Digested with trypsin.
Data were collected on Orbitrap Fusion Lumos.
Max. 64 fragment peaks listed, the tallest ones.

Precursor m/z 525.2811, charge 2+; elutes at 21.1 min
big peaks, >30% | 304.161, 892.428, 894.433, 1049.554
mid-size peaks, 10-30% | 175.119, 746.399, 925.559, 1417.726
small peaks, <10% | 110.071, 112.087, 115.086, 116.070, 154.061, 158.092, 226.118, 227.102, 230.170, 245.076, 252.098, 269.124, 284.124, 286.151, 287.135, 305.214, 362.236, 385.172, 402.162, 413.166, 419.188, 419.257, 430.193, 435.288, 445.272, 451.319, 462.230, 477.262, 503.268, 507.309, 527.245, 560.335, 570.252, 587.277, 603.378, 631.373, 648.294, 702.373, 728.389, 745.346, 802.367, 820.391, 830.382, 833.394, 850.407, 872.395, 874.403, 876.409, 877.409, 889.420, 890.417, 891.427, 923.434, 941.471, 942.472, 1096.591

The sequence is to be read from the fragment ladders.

Precursor (2+) at m/z 525.2811: neutral mass 1048.548 Da.

y ladder (C-terminus first), start = water + proton (19.018):
y1 175.119: +156.101 = R
y2 304.161: +129.042 = E
y3 419.188: +115.027 = D
y5 587.277: +168.089 = a gap, perhaps A + P
End of the y ladder to MH+: 462.28 = a gap, perhaps A + S, or G + T, after taking off the terminal +304.21

b series, N-terminal end first, starting from the mass of a proton (1.007):
b1 362.236: +361.229 = G with the terminal +304.21
b3 560.335: +198.099 = a gap, perhaps P + T
b4 631.373: +71.038 = A
b5 746.399: +115.026 = D
End of the b ladder to MH+ - H2O: 285.15 = a gap, perhaps E + R, or V + W

Between the cleavages of b 362.236 and y 587.277, by the precursor mass: 101.05 = T
Between the cleavages of b 560.335 and y 587.277, by the precursor mass: 97.05 = P

The matching peptide is (tmtpro)-GTPADER; 1048.547 Da is its calculated mass.

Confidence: 99%
Matched peaks:
mz,ion
175.119,y1
304.161,y2
419.188,y3
587.277,y5
362.236,b1
560.335,b3
631.373,b4
746.399,b5
158.092,y1-NH3
286.151,y2-H2O
287.135,y2-NH3
402.162,y3-NH3
570.252,y5-NH3
445.272,b2-H2O
728.389,b5-H2O
435.288,a2
603.378,a4
1049.554,parent
245.076,DE internal
284.124,PAD internal
385.172,TPAD internal
413.166,PADE internal
112.087,immonium R-NH3
305.214,tag ion